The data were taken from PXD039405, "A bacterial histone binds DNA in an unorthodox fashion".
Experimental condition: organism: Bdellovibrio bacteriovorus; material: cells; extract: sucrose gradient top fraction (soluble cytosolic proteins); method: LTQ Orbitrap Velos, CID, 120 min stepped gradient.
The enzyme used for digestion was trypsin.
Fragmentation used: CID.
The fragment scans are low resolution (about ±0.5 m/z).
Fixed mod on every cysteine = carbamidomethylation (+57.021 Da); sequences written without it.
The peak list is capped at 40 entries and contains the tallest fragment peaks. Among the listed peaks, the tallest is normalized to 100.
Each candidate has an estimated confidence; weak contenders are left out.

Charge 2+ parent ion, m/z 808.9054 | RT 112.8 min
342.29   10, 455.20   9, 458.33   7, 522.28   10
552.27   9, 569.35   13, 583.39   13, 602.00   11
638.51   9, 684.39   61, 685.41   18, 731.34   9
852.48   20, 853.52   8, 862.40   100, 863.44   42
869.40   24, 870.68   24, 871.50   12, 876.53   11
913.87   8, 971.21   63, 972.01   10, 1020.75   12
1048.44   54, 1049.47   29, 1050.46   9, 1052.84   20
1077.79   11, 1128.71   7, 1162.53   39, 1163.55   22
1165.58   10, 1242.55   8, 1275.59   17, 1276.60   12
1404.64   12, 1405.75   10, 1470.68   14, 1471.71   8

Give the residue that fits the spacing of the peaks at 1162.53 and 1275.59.
The two peaks differ by 113.06; this matches leucine or isoleucine (L/I), residue mass 113.08.

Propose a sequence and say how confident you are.
IVELNWNPEM[Oxidation]VEK (firm, 99%)

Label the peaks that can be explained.
342.29 b3, 455.20 b4, 522.28 y4, 552.27 b5-NH3, 569.35 b5, 638.51 y10 2+, 731.34 y6-NH3, 852.48 b7-NH3, 853.52 b7-NH3 isotope, 862.40 y7, 863.44 y7 isotope, 869.40 b7, 1048.44 y8, 1049.47 y8 isotope, 1162.53 y9, 1163.55 y9 isotope, 1242.55 b10, 1275.59 y10, 1276.60 y10 isotope, 1404.64 y11, 1405.75 y11 isotope, 1470.68 b12, 1471.71 b12 isotope